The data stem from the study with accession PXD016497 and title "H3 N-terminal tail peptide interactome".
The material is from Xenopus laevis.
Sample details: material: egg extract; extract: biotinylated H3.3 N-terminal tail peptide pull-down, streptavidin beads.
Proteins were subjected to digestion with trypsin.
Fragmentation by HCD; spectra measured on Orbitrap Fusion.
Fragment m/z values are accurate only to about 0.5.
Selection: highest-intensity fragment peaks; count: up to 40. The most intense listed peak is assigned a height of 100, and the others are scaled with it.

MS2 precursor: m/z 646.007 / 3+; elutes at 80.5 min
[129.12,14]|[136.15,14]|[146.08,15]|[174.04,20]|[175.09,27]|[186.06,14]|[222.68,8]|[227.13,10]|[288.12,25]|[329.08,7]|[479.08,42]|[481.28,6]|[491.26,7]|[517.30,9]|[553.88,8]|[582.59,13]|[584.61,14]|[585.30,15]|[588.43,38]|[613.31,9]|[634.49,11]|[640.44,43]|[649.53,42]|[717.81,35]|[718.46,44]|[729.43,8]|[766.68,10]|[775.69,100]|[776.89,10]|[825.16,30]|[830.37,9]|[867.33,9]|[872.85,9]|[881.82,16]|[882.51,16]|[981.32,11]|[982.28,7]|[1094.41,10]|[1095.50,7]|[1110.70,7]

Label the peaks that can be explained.
775.69: y13++
649.53: y11++
479.08: y12+++
588.43: y15+++ or b15+++
717.81: y12++
825.16: y14++
175.09: y1
288.12: b2
174.04: b1
881.82: y15++ or b15++
585.30: y10++
146.08: a1
981.32: b8
1094.41: b9
517.30: y13+++
867.33: b7
613.31: y5-NH3
729.43: y6
222.68: y3++
982.28: b8 isotope
1095.50: b9 isotope
491.26: b8++

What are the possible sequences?
[+42.0106]-MNVDHEVNLLVGEIRR [99%]

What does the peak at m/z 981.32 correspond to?
m/z 981.32 is b8: the first 8 residues (MNVDHEVN), charge 1+.

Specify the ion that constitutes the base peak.
m/z 775.69 = y13++; the last 13 residues (DHEVNLLVGEIRR), charge 2+.

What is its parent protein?
Costars family protein ABRACL (abracl, Q498C5), residues 1 to 16 (shared; other genes: 1).

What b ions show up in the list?
b1, b2, b7, b8 and b9.